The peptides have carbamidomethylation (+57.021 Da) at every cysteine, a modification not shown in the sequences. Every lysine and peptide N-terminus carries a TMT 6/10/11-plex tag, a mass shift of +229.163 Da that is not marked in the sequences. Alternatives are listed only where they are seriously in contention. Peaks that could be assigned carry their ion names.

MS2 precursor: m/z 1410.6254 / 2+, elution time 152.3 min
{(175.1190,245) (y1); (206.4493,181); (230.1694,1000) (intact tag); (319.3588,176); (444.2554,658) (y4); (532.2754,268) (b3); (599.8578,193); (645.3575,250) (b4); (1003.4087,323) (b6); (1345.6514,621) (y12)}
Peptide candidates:
* MGNLY(+79.97)DIDEDQMLQETGNPATR - 0.90
PTMs: phosphorylation on Y5
Theoretical neutral mass: 2819.2346 Da
Explained intensity: 86%
Bonds covered: 6 of 21
Protein's organism: Mus musculus
Order not fixed by the main ion series: M1-N3, Y5-D6, I7-D10, Q11-N18, P19-T21

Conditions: Taxon: Mus musculus. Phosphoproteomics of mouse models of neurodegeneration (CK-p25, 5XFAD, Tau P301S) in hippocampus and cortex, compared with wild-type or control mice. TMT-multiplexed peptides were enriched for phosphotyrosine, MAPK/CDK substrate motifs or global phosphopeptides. Sample conditions: method: TMT labelled, phosphopeptide enrichment, LC-MS/MS; extract: phosphotyrosine enrichment. Enzymatic digestion was performed using trypsin. Tandem mass spectra were obtained by HCD.